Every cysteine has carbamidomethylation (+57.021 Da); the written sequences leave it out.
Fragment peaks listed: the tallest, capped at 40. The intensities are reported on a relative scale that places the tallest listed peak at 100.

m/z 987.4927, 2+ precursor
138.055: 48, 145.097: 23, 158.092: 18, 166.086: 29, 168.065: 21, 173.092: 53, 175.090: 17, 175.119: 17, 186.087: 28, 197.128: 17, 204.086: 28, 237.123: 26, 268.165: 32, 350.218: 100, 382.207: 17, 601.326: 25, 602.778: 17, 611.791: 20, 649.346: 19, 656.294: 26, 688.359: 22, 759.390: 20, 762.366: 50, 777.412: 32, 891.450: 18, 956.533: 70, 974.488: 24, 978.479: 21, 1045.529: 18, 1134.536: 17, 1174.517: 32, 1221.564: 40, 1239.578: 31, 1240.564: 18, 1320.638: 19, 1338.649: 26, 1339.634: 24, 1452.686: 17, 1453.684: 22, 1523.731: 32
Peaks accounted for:
145.097,internal-TA-CO
158.092,internal-QG-CO
166.086,y1+
173.092,internal-TA
186.087,internal-QG
237.123,y2+
350.218,b3+
649.346,b6+
759.390,b7-H2O+
762.366,b16++
777.412,b7+
891.450,b9+
978.479,b10+
1134.536,b12-H2O+
1221.564,b13-H2O+
1239.578,b13+
1320.638,b14-H2O+
1338.649,b14+
1452.686,b15+
1453.684,b15+ isotope
1523.731,b16+
Best candidate: VIHPAMQGGSSSSVNALTAF
Posterior probability: 0.99
Molecular formula: C85H136N24O28S | Monoisotopic mass: 1972.9677 Da | Error: +1.6 ppm | Share of listed intensity explained: 56% | Bonds covered: 11 of 19 | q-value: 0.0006 | Protein match: Uncharacterized protein (DPMN_108715, A0A9D4K9F4) | Taxon: Dreissena polymorpha | Measured neutral mass: 1972.971 Da | Specificity: one end was not made by the enzyme | Residues whose order the peaks leave open: V1-H3, P4-M6, L17-T18

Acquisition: Origin (species): Dreissena polymorpha. The proteins underwent trypsin digestion. Acquired on Q Exactive HF.